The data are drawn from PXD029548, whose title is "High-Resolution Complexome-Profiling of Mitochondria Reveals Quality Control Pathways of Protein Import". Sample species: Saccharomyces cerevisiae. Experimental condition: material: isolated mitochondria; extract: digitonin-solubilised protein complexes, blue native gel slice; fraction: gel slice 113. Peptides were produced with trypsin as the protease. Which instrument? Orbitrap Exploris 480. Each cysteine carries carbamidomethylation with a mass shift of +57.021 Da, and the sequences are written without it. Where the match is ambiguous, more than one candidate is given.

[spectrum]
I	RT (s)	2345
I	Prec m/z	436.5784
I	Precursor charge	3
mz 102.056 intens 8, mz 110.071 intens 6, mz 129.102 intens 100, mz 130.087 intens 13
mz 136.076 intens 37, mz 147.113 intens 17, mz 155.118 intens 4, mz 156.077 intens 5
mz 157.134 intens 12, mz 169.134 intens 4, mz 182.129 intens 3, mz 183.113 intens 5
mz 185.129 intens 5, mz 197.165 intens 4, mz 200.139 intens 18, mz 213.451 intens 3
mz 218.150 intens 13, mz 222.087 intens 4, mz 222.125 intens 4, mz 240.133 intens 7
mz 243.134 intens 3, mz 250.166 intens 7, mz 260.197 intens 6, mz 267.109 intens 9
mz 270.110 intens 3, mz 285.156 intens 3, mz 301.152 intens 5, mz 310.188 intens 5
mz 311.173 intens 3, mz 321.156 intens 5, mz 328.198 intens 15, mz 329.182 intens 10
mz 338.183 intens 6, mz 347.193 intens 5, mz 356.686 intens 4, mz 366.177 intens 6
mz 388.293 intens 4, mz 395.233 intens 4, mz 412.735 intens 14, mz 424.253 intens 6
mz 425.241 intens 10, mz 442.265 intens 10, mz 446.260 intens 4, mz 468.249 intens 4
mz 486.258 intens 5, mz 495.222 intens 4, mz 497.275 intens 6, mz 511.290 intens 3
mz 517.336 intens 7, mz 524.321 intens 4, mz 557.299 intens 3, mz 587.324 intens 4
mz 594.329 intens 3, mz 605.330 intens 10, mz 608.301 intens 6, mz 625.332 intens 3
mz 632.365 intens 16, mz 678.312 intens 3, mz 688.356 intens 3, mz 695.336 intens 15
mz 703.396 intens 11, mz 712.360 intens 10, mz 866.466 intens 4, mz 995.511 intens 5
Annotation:
* 147.113 = y1 +K
* 260.197 = y2 +L
* 388.293 = y3 +K
* 517.336 = y4 +E
* 632.365 = y5 +D
* 703.396 = y6 +A
* 866.466 = y7 +Y
* 995.511 = y8 +E
* 200.139 = b2 +KA
* 442.265 = b4 +IE
* 605.330 = b5 +Y
* 129.102 = y1-18
* 130.087 = y1-17
* 250.166 = y4-18^2
* 182.129 = b2-18
* 183.113 = b2-17
* 424.253 = b4-18
* 425.241 = b4-17
* 587.324 = b5-18
* 486.258 = int DEKL
* 102.056 = immonium E
* 136.076 = immonium Y
Proposed sequence: KAIEYADEKLK
Estimated confidence: 0.99
Molecular formula: C59H98N14O19
Error: +0.1 ppm
Explained intensity: 56%
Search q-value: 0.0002
Precursor neutral mass: 1306.713 Da